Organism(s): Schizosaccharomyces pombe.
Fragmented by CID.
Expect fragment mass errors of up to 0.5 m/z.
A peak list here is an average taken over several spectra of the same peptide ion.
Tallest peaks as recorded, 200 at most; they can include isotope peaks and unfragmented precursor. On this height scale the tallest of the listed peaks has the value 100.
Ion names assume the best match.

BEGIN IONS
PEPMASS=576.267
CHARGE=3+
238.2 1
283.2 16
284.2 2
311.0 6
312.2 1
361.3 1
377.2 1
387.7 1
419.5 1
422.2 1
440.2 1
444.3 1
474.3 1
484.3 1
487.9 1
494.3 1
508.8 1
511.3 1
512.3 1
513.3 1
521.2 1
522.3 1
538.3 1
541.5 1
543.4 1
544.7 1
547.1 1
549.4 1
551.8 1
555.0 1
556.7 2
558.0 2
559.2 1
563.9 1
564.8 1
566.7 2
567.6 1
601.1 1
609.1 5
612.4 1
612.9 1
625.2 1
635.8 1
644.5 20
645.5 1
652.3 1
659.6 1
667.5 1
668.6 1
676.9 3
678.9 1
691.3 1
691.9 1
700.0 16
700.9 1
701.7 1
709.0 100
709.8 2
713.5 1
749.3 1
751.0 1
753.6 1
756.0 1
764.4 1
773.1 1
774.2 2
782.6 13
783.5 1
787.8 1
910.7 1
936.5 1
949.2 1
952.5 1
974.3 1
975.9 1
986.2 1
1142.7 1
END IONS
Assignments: 609.1: y_10 2+ | 709.0: y_12 2+ +EA | 782.6: y_13 2+ +F | 311.0: b_2 +YF | 700.0: y_12-H2O 2+ | 283.2: a_2 | 644.5: y_11 2+ or b_11-H2O 2+
Peptide: YFEANQSLSQHM[Oxidation]QK
Reliability: secure
Monoisotopic mass: 1725.7781 Da | Share of listed intensity explained: 81% | Source protein: Mitochondrial import inner membrane translocase subunit tim10 (tim10, Q9UTE9) | Location: 68-81 | Protein's organism: Schizosaccharomyces pombe | Residues whose order the peaks leave open: E3-A4, N5-K14